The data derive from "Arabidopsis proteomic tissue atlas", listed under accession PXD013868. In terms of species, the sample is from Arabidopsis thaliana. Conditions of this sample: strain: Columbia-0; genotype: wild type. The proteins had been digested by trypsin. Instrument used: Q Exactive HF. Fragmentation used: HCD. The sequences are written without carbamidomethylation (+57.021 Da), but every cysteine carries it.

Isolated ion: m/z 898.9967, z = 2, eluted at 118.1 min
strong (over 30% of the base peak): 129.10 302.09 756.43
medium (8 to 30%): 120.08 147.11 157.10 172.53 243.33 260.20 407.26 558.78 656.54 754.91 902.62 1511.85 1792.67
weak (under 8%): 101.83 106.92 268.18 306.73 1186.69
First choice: GVEPEVDKYLFLFLK
Confidence: fairly high
Modified residues: none; Molecular formula: C88H133N17O23; Monoisotopic mass: 1795.9760 Da; Precursor mass error: +1.6 ppm; Backbone bonds with an ion: 6 of 14; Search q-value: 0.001
Annotation: 120.08 is immonium F, 129.10 is a2, 147.11 is y1, 157.10 is b2, 260.20 is y2, 407.26 is y3, 756.43 is y12++, 1186.69 is y9, 1511.85 is y12